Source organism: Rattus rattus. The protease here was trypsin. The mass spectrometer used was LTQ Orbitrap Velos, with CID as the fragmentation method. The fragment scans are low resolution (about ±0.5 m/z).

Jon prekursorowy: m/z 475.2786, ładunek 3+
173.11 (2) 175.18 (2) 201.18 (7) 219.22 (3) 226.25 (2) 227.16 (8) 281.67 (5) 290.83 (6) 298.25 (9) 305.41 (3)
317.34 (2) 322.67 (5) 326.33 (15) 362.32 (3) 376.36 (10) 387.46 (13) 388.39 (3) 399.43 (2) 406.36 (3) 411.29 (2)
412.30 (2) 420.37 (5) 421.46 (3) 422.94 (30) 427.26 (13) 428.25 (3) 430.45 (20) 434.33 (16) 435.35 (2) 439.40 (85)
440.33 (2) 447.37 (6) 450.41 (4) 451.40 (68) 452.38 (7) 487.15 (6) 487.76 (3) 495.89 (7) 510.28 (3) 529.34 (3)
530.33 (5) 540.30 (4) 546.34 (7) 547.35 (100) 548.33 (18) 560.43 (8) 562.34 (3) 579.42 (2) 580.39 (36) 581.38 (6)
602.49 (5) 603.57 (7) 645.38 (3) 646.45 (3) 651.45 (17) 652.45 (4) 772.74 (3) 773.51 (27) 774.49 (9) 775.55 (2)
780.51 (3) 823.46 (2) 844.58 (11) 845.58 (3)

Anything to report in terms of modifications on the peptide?
Yes, the peptide bears an iTRAQ 8-plex tag on the N-terminus and an iTRAQ 8-plex tag on K7.

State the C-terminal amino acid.
K, that is, lysine.

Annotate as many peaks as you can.
y(1) +K(+304.21): 451.40
y(2) +E: 580.39
y(3) +A: 651.45
y(3)^2+: 326.33
y(4) +E: 780.51
y(5)^2+ +P: 439.40
y(6)^2+ +L: 495.89
b(1) +(+304.21)-E: 434.33
b(2) +L: 547.35
b(4) +PE: 773.51
b(4)^2+: 387.46
b(5) +A: 844.58
b(5)^2+: 422.94
y(5)-H2O^2+: 430.45
a(1): 406.36
b(1) isotope: 435.35
y(1) isotope: 452.38
b(2) isotope: 548.33
y(2) isotope: 581.38
y(3) isotope: 652.45
b(4) isotope: 774.49
b(5) isotope: 845.58

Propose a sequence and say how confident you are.
(+304.21)-ELPEAEK(+304.21)
Probability: 0.99

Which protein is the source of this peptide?
Transcription factor A, mitochondrial (Tfam, Q91ZW1, Rattus norvegicus), residues 89 to 95.